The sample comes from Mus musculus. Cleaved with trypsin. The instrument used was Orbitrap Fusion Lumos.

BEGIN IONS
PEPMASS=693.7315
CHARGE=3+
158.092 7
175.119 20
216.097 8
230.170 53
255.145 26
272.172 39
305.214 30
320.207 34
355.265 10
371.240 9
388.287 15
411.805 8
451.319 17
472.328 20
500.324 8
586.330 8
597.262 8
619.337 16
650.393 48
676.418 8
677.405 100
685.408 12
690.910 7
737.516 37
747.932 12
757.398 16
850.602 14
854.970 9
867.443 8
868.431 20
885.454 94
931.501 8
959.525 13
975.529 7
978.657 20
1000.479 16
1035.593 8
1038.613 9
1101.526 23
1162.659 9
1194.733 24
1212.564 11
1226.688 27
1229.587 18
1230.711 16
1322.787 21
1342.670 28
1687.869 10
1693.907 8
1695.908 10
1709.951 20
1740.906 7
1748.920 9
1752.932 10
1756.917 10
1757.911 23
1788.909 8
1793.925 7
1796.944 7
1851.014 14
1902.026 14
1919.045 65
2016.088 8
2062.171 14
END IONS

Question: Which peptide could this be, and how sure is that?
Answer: [+304.2071]-K[+304.2071]IQTDQGNTNVPR
Assignment confidence: secure, 99%

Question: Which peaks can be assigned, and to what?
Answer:
158.092 y_1-NH3
175.119 y_1
255.145 y_2-NH3
272.172 y_2
305.214 whole tag
371.240 y_3
586.330 y_5
737.516 b_1
757.398 y_7
850.602 b_2
854.970 b_10^2
867.443 y_8-H2O
868.431 y_8-NH3
885.454 y_8
978.657 b_3
1000.479 y_9
1101.526 y_10
1194.733 b_5
1212.564 y_11-NH3
1229.587 y_11
1322.787 b_6
1342.670 y_12

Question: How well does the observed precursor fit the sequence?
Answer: Theory gives m/z 693.7316; the error is then -0.1 ppm.

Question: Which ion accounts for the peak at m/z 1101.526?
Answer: m/z 1101.526 is due to y_10, that is, the last 10 residues (TDQGNTNVPR), charge 1+.

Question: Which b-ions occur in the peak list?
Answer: b1, b2, b3, b5, b6 and b10.